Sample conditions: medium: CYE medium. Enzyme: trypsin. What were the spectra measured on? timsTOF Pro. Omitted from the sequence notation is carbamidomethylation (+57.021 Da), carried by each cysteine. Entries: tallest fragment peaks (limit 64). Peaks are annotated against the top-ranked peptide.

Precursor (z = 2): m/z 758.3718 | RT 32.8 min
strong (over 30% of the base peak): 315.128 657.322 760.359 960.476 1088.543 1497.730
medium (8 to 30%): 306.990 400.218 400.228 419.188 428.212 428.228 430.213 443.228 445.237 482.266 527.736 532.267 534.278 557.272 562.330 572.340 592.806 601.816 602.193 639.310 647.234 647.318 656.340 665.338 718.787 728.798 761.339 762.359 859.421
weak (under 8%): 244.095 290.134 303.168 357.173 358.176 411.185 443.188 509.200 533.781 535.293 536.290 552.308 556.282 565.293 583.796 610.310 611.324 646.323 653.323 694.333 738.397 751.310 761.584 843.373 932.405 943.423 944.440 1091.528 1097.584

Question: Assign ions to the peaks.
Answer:
419.188 → y3 +EDR
532.267 → y4 +I
646.323 → y5 +N
760.359 → y6 +N
859.421 → y7 +V
430.213 → y7(2+)
960.476 → y8 +T
1088.543 → y9 +Q
665.338 → y11(2+) +QI
315.128 → b3 +ADQ
428.212 → b4 +I
556.282 → b5 +Q
657.322 → b6 +T
592.806 → y10-NH3(2+)
656.340 → y11-H2O(2+)
411.185 → b4-NH3
639.310 → b6-H2O
400.218 → a4
443.228 → int(QTVN)

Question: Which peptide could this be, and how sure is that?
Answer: ADQIQTVNNIEDR (confidence 0.99)